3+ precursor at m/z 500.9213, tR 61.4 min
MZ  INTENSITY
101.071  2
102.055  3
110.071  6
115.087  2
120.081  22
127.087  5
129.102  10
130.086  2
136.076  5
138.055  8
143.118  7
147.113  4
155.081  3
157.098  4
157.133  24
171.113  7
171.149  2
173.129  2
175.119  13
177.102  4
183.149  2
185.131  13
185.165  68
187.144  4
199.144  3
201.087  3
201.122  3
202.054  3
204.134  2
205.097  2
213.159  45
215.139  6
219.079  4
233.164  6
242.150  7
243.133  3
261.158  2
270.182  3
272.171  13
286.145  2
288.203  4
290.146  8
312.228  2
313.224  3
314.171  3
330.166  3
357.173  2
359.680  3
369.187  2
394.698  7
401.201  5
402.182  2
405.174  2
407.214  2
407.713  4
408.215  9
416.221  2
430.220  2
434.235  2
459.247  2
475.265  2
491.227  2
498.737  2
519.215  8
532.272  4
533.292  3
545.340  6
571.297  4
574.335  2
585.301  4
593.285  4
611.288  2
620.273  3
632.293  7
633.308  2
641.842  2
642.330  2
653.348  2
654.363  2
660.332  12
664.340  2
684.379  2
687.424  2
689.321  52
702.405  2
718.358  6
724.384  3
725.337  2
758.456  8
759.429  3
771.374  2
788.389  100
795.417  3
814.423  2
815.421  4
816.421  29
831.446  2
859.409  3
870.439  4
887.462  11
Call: AM(ox)LAEVDALHASTR - 90%
Modifications: oxidation on M2 | Molecular formula: C62H105N19O22S | Theoretical neutral mass: 1499.7402 Da | Mass error: +1.2 ppm | Cleavages seen: 7 of 13 | Precursor neutral mass: 1499.742 Da | Residues whose order the peaks leave open: A1-M2, A4-V6, D7-A8, A11-T13
Annotation:
y1: 175.119
H immonium: 110.071
y5: 571.297
b2: 219.079
y11++: 585.301
y8: 870.439
b2-CH4SO: 155.081
E immonium: 102.055
y4: 434.235
y6: 684.379
y5++: 286.145
y12++: 641.842
y4-H2O: 416.221
Probable second peptide in the scan: IVVGLNDDR, charge 2, m/z 500.77; its peaks: b2 213.159, y2 290.146, b3 312.228, y3 405.174, y4 519.215, y6 689.321, y7 788.389, y8 887.462

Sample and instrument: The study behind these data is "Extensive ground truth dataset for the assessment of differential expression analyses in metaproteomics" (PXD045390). The digest was prepared with trypsin. Which instrument and fragmentation? Orbitrap Exploris 480 and HCD.